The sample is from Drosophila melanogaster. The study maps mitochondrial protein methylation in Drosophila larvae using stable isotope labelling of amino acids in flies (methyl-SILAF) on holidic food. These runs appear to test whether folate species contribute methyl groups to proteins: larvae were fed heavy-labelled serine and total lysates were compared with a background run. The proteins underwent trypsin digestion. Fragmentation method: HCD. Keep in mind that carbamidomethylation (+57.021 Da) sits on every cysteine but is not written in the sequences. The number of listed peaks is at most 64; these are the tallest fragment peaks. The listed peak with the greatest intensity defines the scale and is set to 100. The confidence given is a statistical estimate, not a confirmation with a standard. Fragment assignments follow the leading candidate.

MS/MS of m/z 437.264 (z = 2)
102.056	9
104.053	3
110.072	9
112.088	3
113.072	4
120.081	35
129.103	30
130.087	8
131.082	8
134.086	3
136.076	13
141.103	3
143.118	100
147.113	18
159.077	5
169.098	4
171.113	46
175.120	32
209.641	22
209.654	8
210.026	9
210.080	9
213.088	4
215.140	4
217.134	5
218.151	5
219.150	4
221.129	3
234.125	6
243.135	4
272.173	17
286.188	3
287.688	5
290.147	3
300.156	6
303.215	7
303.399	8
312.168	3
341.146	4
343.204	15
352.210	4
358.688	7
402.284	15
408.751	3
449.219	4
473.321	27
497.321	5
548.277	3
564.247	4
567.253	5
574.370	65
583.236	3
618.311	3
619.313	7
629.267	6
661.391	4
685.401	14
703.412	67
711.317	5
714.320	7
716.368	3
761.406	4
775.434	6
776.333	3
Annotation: Imm-E 102.056 | Imm-R-NH3 112.088 | a2 143.118 | b2 171.113 | y1 175.120 | int LE-CO 215.140 | int LE 243.135 | y2-NH3 286.188 | y5++ 287.688 | b3 300.156 | y2 303.215 | y6-H2O++ 343.204 | y6++ 352.210 | y3 402.284 | y7++ 408.751 | y4 473.321 | y5 574.370 | y6-H2O 685.401 | y6 703.412
Best hit: GLETAVKR
Probability correct: 99%
Elemental formula: C37H68N12O12 | Calculated mass: 872.5080 Da | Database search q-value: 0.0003 | From protein: Trifunctional enzyme subunit alpha, mitochondrial (Mtpalpha, Q9V397) | Location: 419-426 | Measured neutral mass: 872.513 Da | Order not shown by the fragments: none